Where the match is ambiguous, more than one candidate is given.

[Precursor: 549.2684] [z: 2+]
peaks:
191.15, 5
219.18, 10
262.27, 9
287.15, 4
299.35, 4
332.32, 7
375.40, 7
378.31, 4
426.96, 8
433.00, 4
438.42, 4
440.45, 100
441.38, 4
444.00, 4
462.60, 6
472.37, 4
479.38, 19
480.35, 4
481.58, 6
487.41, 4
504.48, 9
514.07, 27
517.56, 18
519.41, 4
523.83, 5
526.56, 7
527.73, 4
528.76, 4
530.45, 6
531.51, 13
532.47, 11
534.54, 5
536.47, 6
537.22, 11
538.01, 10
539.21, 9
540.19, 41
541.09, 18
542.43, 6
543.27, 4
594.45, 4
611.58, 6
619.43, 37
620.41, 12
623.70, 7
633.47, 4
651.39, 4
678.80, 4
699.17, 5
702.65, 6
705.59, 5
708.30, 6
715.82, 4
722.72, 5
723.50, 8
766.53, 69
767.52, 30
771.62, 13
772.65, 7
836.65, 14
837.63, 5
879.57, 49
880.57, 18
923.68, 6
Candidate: AFIM[Oxidation]DELSR (prob. 99%)
Calculated monoisotopic mass: 1096.5223 Da
Precursor mass error: -0.0 ppm
Share of listed intensity explained: 64%
Bonds covered: 8 of 8
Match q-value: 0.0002
Measured neutral mass: 1096.522 Da
Ion assignments:
440.45 y7²⁺
766.53 y6
879.57 y7
540.19 precursor-H2O²⁺
619.43 y5
767.52 y6 isotope
514.07 y8²⁺
479.38 b4
880.57 y7 isotope
836.65 b7
620.41 y5 isotope
219.18 b2
504.48 y4
262.27 y2
723.50 b6
375.40 y3
332.32 b3
923.68 b8
837.63 b7 isotope
594.45 b5
480.35 b4 isotope
487.41 y4-NH3

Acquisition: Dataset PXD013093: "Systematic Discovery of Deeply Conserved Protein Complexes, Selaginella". The analysed material came from Selaginella moellendorffii. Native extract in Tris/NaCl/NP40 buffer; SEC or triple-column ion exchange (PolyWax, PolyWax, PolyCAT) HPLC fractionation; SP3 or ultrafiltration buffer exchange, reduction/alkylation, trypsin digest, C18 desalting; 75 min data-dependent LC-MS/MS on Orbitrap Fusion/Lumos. Sample conditions: run type: fraction series; material: green tissue; extract: native protein extract, size exclusion chromatography; fraction: SEC fraction 04. Peptides were generated by digestion with trypsin. Tandem mass spectra were obtained on Orbitrap Fusion Lumos. MS2 resolution: low (0.5 m/z tolerance).